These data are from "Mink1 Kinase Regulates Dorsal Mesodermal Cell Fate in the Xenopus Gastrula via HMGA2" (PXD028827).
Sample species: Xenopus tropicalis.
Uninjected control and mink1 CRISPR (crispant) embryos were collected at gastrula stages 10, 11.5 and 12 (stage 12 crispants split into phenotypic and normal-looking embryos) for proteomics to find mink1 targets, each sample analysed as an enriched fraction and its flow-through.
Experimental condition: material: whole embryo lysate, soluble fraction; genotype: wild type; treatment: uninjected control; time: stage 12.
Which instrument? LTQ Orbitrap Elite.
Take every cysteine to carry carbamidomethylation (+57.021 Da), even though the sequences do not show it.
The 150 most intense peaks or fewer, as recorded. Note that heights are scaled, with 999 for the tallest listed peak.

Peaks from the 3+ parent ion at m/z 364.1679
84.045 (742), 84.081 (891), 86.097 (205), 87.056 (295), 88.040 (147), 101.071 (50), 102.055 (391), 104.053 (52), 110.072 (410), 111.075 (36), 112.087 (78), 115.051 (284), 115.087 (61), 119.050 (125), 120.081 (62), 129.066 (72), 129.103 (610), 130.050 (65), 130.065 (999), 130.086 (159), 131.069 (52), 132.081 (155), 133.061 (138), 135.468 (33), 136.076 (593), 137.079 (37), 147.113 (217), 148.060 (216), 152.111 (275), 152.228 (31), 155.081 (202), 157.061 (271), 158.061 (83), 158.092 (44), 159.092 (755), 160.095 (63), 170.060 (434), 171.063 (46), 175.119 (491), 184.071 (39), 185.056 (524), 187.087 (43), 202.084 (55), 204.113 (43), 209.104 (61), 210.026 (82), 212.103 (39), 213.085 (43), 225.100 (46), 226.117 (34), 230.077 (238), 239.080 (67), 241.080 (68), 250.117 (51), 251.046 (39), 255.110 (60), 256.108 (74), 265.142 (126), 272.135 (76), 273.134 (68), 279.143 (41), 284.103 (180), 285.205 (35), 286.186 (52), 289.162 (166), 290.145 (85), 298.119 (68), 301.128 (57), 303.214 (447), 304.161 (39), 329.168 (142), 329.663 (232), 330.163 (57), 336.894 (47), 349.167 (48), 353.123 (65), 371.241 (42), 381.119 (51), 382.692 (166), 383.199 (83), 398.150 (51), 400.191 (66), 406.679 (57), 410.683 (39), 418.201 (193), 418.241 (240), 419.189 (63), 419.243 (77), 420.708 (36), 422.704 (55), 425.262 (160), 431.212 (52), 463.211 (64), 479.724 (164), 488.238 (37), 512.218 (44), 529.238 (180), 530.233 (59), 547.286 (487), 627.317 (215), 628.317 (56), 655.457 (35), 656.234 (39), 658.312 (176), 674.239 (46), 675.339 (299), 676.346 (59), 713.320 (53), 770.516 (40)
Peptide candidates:
  NN(deam)WQEN(deam)RK, probability 60%
  N(deam)NWQEN(deam)RK, probability 35%
Peaks accounted for, assuming the first: E-H2O immonium = 84.045, K-NH3 immonium = 84.081, a1 = 87.056, Q immonium = 101.071, E immonium = 102.055, R-NH3 immonium = 112.087, y1-H2O = 129.103, y1-NH3 = 130.086, y1 = 147.113, y2²⁺ = 152.111, W immonium = 159.092, W immonium isotope = 160.095, a2 = 202.084, b2 = 230.077, y4-H2O²⁺ = 265.142, y2-H2O = 285.205, y2-NH3 = 286.186, y2 = 303.214, y5-H2O²⁺ = 329.168, y5-NH3²⁺ = 329.663, y5-NH3²⁺ isotope = 330.163, b3-H2O = 398.150, y3 = 418.241, y3 isotope = 419.243, y6-NH3²⁺ = 422.704, y6²⁺ = 431.212, y7-H2O²⁺ = 479.724, int QEN(deam)R = 529.238, int QEN(deam)R isotope = 530.233, y4 = 547.286, b5-NH3 = 656.234, y5-NH3 = 658.312, y5 = 675.339, y5 isotope = 676.346